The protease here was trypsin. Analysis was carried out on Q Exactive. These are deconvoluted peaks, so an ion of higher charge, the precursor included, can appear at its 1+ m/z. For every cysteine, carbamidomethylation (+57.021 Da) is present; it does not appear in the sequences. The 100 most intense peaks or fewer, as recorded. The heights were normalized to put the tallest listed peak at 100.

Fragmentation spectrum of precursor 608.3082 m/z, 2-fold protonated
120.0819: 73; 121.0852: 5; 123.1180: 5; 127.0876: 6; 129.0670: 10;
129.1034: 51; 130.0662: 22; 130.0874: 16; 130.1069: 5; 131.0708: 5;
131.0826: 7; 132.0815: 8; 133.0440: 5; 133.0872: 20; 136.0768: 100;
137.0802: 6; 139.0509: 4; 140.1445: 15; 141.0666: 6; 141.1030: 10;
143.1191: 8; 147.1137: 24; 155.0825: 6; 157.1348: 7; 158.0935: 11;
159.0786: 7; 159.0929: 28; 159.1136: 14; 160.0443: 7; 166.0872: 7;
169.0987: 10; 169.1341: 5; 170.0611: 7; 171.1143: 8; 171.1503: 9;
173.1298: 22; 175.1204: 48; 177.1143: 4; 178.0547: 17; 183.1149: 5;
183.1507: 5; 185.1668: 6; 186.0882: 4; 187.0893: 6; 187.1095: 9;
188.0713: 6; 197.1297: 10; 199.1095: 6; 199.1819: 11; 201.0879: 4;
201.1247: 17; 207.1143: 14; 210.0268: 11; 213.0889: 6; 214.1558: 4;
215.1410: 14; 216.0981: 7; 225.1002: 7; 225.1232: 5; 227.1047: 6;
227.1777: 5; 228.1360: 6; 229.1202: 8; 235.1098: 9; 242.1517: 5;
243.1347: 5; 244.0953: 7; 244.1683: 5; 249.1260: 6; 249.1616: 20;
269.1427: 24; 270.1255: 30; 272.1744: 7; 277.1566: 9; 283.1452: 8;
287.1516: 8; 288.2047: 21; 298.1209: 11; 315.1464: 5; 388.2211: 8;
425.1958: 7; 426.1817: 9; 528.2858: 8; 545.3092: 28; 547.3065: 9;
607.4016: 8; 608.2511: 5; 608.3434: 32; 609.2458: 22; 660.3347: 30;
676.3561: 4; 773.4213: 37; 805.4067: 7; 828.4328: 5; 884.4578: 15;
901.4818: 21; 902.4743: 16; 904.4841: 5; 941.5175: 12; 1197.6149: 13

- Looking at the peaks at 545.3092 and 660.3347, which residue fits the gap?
  The spacing comes out at 115.0255. That corresponds to aspartate (D), residue mass 115.0269.

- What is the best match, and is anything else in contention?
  {"QWQLDQELR": "high"}

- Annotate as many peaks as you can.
  y1 at 175.1204; y6 at 773.4213; y5 at 660.3347; y4 at 545.3092; immonium W at 159.0929; y2 at 288.2047; y7 at 901.4818; y7-17 at 884.4578; y1-17 at 158.0935; b2-17 at 298.1209; b3-17 at 426.1817; a2 at 287.1516; y4-17 at 528.2858; b3-18 at 425.1958; b2 at 315.1464

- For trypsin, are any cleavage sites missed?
  Zero missed sites.